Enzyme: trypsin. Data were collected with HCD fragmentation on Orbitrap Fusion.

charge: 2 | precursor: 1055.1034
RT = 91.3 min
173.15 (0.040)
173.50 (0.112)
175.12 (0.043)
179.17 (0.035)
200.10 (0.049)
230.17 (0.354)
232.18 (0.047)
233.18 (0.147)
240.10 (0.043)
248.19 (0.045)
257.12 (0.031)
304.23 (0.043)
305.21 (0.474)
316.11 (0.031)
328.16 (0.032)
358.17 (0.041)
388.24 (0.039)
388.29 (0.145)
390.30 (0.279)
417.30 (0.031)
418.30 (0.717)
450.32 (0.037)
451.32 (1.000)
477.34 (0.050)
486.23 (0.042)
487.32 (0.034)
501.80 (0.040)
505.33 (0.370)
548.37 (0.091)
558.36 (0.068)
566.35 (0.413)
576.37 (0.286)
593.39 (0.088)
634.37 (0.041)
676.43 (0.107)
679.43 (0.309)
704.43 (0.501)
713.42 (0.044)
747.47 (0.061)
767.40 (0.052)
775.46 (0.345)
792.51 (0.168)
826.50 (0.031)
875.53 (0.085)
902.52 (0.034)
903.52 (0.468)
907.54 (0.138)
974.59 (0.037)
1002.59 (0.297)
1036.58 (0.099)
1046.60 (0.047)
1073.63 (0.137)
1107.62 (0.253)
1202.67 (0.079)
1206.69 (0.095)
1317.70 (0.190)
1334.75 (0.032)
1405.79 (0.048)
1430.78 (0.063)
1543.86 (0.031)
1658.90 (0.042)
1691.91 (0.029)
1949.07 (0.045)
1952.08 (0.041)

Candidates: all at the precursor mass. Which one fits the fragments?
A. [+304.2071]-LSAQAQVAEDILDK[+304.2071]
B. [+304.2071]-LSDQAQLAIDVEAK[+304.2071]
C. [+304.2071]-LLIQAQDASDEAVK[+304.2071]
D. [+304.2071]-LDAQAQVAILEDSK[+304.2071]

It is A, [+304.2071]-LSAQAQVAEDILDK[+304.2071].

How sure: confident
Marked peaks:
200.10 int(AQ)
305.21 whole tag
316.11 int(AED)
328.16 int(QAQ)
358.17 int(SAQA)
390.30 a1
418.30 b1
451.32 y1
477.34 a2
487.32 b2-H2O
505.33 b2
548.37 a3
558.36 b3-H2O
566.35 y2
576.37 b3
676.43 a4
679.43 y3
704.43 b4
747.47 a5
775.46 b5
792.51 y4
875.53 a6
903.52 b6
907.54 y5
974.59 a7
1002.59 b7
1036.58 y6
1046.60 p-NH3 2+
1073.63 b8
1107.62 y7
1202.67 b9
1206.69 y8
1317.70 b10
1334.75 y9
1405.79 y10
1430.78 b11
1543.86 b12
1658.90 b13
1691.91 y13